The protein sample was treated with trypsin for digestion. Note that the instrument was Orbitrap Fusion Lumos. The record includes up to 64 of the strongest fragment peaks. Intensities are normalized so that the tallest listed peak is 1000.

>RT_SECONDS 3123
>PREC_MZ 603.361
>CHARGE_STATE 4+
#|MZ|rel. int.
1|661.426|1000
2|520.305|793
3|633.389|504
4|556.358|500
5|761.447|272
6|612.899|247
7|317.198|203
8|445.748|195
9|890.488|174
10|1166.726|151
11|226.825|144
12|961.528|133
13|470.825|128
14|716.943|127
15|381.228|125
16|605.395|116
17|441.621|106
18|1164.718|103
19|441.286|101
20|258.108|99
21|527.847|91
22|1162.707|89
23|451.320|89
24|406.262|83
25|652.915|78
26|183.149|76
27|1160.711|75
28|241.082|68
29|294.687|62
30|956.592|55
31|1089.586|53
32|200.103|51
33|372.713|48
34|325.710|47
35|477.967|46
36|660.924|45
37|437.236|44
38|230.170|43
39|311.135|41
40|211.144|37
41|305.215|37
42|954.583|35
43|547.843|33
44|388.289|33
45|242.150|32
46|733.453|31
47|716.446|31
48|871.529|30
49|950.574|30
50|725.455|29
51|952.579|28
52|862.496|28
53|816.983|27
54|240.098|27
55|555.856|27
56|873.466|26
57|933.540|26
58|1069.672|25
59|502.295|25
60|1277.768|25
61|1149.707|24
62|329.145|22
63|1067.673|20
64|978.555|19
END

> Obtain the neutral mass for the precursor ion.
2409.415 Da, calculated as (m/z − 1.00728) × 4.

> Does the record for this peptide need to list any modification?
Yes, it carries a TMTpro tag on the N-terminus, a TMTpro tag on K13 and a TMTpro tag on K14.

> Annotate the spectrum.
451.320 -> y1+, 470.825 -> y3++, 527.847 -> y4++, 556.358 -> y5++, 612.899 -> y6++, 661.426 -> y7++, 441.286 -> y7+++, 725.455 -> y8++, 406.262 -> b1+, 520.305 -> b2+, 633.389 -> b3+, 761.447 -> b4+, 890.488 -> b5+, 961.528 -> b6+, 1089.586 -> b7+, 547.843 -> y5-NH3++, 652.915 -> y7-NH3++, 716.943 -> y8-NH3++, 816.983 -> y10-NH3++, 502.295 -> b2-H2O+, 873.466 -> b5-NH3+, 605.395 -> a3+, 733.453 -> a4+, 862.496 -> a5+, 183.149 -> int PL-CO, 200.103 -> int AQ, 211.144 -> int PL, 240.098 -> int QE-H2O, 242.150 -> int LQ, 258.108 -> int QE, 311.135 -> int QEA-H2O, 329.145 -> int QEA, 871.529 -> int PLGNGK[TMTpro], 305.215 -> whole tag, 441.621 -> y7+++ M+1

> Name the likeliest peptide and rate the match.
[TMTpro]-TNLQEAQPLGNGK[TMTpro]K[TMTpro] (99%)